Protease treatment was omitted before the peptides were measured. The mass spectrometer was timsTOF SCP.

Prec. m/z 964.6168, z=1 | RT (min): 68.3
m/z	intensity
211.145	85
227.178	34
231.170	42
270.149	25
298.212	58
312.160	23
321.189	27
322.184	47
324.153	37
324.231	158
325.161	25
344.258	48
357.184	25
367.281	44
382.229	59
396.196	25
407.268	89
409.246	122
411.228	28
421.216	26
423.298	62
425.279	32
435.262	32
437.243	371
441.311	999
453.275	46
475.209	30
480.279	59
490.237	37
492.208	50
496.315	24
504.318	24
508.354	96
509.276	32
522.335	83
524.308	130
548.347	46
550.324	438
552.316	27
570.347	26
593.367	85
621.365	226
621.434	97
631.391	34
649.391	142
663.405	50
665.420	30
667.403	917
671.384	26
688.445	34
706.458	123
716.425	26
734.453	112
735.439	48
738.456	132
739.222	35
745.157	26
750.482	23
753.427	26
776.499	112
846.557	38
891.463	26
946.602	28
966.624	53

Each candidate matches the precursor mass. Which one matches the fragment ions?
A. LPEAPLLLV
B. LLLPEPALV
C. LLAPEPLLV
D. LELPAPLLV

Answer: C

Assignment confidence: confident, 99%
Marked peaks: internal-PL 211.145 | b2 227.178 | y2 231.170 | b3 298.212 | internal-PEP 324.153 | internal-PLL 324.231 | y3 344.258 | internal-LAPE 411.228 | y4-H2O 423.298 | internal-PEPL 437.243 | y4 441.311 | internal-EPLL 453.275 | a5 496.315 | b5 524.308 | internal-PEPLL 550.324 | y5 570.347 | a6 593.367 | b6 621.365 | y6-H2O 649.391 | y6 667.403 | a7 706.458 | b7-H2O 716.425 | b7 734.453 | y7 738.456 | prec-H2O 946.602